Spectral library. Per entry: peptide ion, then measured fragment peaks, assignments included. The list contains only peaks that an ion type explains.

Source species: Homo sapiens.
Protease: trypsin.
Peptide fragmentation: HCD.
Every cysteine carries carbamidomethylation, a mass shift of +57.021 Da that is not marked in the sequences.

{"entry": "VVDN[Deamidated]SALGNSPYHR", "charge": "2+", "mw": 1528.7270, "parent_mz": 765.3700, "ms2": [[136.076,320,"imm. Y"],[171.149,545,"a2"],[175.119,440,"y1"],[199.144,209,"b2"],[314.170,92,"b3"],[472.240,77,"y8++"],[551.274,67,"y10++"],[572.294,356,"y4"],[608.787,180,"y11++"],[659.328,256,"y5"],[773.366,183,"y6"],[830.390,1000,"y7"],[943.468,498,"y8"],[1014.515,421,"y9"],[1101.543,360,"y10"],[1216.571,281,"y11"],[1331.593,507,"y12"]]}
Posterior probability: 0.99

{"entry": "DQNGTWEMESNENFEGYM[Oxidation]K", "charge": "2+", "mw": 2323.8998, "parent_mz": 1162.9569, "ms2": [[129.103,222,"y1-H2O"],[130.086,182,"y1-NH3"],[147.113,351,"y1"],[159.092,419,"imm. W"],[226.083,273,"b2-H2O"],[227.067,339,"b2-NH3"],[244.093,1000,"b2"],[255.109,222,"NGT-H2O internal"],[273.120,203,"NGT internal"],[294.148,348,"y2"],[316.129,188,"WE internal"],[341.109,197,"b3-NH3"],[358.136,281,"b3"],[398.130,203,"b4-NH3"],[415.158,273,"b4"],[450.233,265,"y4-CH4SO"],[499.177,390,"b5-NH3"],[514.234,821,"y4"],[516.206,305,"b5"],[643.278,382,"y5"],[684.273,513,"b6-H2O"],[685.264,329,"b6-NH3"],[790.351,260,"y6"],[831.320,175,"b7"],[840.389,167,"y7-CH4SO"],[904.388,284,"y7"],[1033.435,207,"y8"],[1147.474,188,"y9"],[1170.511,242,"y10-CH4SO"],[1234.506,500,"y10"],[1363.547,417,"y11"],[1430.585,350,"y12-CH4SO"],[1494.584,825,"y12"],[1623.627,607,"y13"],[1809.706,437,"y14"]]}
Posterior probability: 0.95